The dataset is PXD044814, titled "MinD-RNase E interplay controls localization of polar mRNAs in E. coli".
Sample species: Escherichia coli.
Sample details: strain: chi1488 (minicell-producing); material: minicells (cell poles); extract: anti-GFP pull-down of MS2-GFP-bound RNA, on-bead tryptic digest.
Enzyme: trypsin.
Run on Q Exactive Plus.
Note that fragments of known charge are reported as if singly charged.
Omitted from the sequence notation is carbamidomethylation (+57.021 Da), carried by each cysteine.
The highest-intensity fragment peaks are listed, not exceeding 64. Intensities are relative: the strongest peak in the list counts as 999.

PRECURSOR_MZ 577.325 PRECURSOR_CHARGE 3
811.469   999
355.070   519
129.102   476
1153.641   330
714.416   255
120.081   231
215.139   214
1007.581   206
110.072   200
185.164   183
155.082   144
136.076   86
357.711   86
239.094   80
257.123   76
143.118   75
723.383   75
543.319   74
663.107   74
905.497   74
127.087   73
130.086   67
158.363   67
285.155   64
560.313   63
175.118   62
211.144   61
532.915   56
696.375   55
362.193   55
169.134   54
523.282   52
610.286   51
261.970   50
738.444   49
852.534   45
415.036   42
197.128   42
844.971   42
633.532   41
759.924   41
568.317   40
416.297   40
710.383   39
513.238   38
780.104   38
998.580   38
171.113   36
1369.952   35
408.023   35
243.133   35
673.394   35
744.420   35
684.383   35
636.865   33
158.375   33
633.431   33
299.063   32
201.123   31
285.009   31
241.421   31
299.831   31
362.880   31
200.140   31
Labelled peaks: 175.118 is y1 +R | 714.416 is y6 | 357.711 is y6²⁺ | 811.469 is y7 +P | 1007.581 is y9 +PV | 673.394 is y12²⁺ +QPL | 257.123 is b3 +AGQ | 513.238 is b5 +QQ | 610.286 is b6 +P | 723.383 is b7 +L
Top candidate: AGQQQPLPVPPLLESR
Estimated probability: 99%
Modified residues: none | Bonds covered: 8 of 15 | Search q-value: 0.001 | From protein: Cell division protein FtsP (ftsP, P26648) | Specificity: one end was not made by the enzyme